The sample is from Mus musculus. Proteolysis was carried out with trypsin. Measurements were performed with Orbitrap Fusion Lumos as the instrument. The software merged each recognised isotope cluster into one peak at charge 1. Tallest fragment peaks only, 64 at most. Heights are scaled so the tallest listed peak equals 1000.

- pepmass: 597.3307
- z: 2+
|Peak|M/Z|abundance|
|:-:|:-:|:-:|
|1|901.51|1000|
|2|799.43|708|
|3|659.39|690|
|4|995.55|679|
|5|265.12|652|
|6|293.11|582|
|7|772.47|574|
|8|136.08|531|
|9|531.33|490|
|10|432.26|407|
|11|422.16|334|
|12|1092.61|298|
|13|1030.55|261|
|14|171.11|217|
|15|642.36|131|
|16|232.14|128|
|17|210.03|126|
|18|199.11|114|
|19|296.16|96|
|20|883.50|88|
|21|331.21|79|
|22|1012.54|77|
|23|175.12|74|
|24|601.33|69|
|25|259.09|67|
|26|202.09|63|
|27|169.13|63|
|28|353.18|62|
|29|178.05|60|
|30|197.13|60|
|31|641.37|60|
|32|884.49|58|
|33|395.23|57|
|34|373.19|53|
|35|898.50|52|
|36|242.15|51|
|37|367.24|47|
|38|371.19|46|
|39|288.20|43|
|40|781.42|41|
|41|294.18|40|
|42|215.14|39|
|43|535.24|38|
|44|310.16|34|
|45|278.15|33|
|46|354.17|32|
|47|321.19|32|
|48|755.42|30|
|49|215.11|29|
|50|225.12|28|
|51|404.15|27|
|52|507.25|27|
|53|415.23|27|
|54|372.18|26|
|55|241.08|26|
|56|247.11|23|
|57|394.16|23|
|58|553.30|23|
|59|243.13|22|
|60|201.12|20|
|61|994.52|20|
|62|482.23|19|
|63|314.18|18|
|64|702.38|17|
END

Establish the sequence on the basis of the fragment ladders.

A neutral mass of 1192.647 Da follows from the precursor at m/z 597.3307 with charge 2+.

Stepping through the y ions from the C-terminus, beginning from water plus a proton (19.018):
y1 175.12: +156.10 = R
y2 288.20: +113.08 = L/I
y? 601.33: +313.13 = a gap of unknown composition
y? 702.38: +101.05 = T
y? 799.43: +97.05 = P
y? 898.50: +99.07 = V
y? 995.55: +97.05 = P
y? 1092.61: +97.06 = P
Last y ion to MH+: 101.04 = T

The b ladder begins at 1.007 (a proton) and is read from the N-terminus:
b2 199.11: +198.10 = a gap that fits P + T (order open)
b3 296.16: +97.05 = P
b4 395.23: +99.07 = V

These singly charged ions give only part of the sequence: TPPVPT(313.13 Da)LR. Leu and Ile weigh the same, so both are written L.

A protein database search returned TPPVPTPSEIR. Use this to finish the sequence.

313.13 Da is PSE, whose residues add up to 313.127.
Peptide mass: 1192.645 Da (calculated).

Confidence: confident
Peak identities: y7 (799.43), y9 (995.55), y10 (1092.61), a2 (171.11), b2 (199.11), b3 (296.16), y1 (175.12), y5 (601.33), b4 (395.23), y8 (898.50), a4 (367.24), y2 (288.20), y7-H2O (781.42), internal PPV (294.18), b3-H2O (278.15), y6 (702.38)